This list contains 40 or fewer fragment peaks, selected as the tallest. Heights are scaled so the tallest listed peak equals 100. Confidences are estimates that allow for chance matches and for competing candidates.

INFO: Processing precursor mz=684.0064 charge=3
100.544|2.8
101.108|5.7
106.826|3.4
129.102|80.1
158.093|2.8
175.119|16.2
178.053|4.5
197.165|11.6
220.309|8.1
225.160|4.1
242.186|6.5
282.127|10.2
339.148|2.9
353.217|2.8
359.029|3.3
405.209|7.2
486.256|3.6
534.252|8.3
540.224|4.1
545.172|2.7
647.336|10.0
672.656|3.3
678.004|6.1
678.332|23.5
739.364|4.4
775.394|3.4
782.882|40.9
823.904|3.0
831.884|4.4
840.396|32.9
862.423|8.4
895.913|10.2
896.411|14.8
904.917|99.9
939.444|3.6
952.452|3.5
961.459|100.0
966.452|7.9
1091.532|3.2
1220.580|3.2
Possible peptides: {"KLEDSTRETQSQLETER": "99%"}
Molecular formula: C82H140N26O35; Monoisotopic mass: 2048.9974 Da; Share of listed intensity explained: 74%; Organism: Homo sapiens; Stretches of unproven order: T6-R7, T9-Q10, T15-E16
Fragment assignments: 175.119 y1; 405.209 y3; 534.252 y4; 647.336 y5; 775.394 y6; 862.423 y7; 1091.532 y9; 1220.580 y10; 739.364 y12++; 782.882 y13++; 840.396 y14++; 904.917 y15++; 961.459 y16++; 242.186 b2; 486.256 b4; 158.093 y1-NH3; 831.884 y14-NH3++; 895.913 y15-H2O++; 896.411 y15-NH3++; 952.452 y16-H2O++; 225.160 b2-NH3; 353.217 b3-H2O; 101.108 a1; 678.004 parent-H2O+++; 678.332 parent-NH3+++

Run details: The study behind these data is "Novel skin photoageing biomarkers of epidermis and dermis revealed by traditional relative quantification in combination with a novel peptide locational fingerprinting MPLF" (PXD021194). organism=Homo sapiens. Recorded for this sample: material: skin epidermis. Proteins were digested with trypsin. Data were collected with HCD fragmentation on Q Exactive.